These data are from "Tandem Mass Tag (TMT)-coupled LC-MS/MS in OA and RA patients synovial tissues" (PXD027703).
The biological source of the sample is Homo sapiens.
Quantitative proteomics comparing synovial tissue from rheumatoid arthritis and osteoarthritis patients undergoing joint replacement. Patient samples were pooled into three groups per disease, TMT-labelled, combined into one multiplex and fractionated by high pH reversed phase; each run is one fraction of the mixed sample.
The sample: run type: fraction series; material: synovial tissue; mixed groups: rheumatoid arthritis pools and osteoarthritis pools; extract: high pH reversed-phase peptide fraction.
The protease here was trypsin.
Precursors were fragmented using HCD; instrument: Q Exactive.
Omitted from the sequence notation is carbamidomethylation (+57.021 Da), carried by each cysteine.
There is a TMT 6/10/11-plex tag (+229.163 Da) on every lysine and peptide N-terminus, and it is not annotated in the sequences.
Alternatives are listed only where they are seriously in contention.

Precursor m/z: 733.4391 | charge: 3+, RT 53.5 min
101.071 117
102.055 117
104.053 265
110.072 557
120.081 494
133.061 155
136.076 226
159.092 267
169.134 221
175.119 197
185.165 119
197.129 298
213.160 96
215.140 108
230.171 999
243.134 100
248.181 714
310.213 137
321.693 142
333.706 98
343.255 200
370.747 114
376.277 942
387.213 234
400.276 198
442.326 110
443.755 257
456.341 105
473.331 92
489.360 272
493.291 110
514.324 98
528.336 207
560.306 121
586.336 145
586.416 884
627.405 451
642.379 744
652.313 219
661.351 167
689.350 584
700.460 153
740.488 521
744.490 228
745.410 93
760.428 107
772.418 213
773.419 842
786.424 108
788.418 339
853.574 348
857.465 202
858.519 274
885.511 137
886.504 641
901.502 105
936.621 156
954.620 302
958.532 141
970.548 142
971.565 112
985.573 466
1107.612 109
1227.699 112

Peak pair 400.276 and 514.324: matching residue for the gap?
Spacing 114.048 -> asparagine (N), residue mass 114.043.

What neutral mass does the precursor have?
By the relation M = (m/z − 1.00728) × 3, M is 2197.295 Da.

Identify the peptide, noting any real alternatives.
GLNQMIVIELGTNPLK, probability 0.99

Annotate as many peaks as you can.
230.171 (intact tag), 376.277 (y1), 586.416 (y3), 773.419 (b5), 642.379 (b4), 886.504 (b6), 985.573 (b7), 858.519 (y6), 489.360 (y2), 104.053 (imm. M), 400.276 (b2), 700.460 (y4), 102.055 (imm. E), 101.071 (imm. Q), 1227.699 (b9), 514.324 (b3)

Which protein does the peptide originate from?
Decorin (DCN, P07585), residues 172 to 187.

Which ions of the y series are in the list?
y1, y2, y3, y4 and y6.

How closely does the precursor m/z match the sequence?
The deviation from the calculated m/z of 733.4376 is +2.0 ppm.

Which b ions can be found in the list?
b2, b3, b4, b5, b6, b7 and b9.